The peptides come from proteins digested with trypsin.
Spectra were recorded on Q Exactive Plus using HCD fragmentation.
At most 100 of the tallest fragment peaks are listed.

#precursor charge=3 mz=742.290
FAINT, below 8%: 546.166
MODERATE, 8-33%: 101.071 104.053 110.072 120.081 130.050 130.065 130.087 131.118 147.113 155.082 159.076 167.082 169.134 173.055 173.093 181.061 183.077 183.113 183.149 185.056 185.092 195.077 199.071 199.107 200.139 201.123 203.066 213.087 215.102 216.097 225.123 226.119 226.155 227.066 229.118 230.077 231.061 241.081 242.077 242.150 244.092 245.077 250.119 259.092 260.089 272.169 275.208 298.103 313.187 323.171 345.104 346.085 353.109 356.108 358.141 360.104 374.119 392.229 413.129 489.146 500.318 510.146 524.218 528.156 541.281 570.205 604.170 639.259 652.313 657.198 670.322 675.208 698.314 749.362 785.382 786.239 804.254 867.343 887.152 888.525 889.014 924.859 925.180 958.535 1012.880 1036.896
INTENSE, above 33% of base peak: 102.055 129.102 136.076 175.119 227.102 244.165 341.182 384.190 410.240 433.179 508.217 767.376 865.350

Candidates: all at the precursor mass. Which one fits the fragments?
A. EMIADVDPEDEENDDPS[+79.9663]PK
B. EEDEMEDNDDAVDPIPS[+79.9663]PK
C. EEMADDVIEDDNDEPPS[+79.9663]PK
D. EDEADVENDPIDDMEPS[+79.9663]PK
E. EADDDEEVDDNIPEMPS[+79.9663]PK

Final answer: E, EADDDEEVDDNIPEMPS[+79.9663]PK. Matched b and y ions stand at 3 for A, 5 for B, 4 for C, 5 for D and 10 for E.

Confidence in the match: 0.99
Explained peaks: a1 at 102.055 | Imm-M at 104.053 | y1-H2O at 129.102 | y1-NH3 at 130.087 | y1 at 147.113 | a2 at 173.093 | b2-H2O at 183.077 | y2-H2O at 226.155 | y2 at 244.165 | b3-H2O at 298.103 | y3-H3PO4 at 313.187 | internal DDN at 345.104 | internal DDD at 346.085 | internal DEE-H2O at 356.108 | internal PEM at 358.141 | internal DDE at 360.104 | internal DEE at 374.119 | y7-H3PO4++ at 384.190 | y4-H3PO4 at 410.240 | b4-H2O at 413.129 | y7++ at 433.179 | internal DDEE at 489.146 | y4 at 508.217 | b5-H2O at 528.156 | y5-H3PO4 at 541.281 | b5 at 546.166 | y5 at 639.259 | b6-H2O at 657.198 | y6-H3PO4 at 670.322 | b6 at 675.208 | y7-H3PO4 at 767.376 | b7-H2O at 786.239 | b7 at 804.254 | y7 at 865.350 | y17++ at 1012.880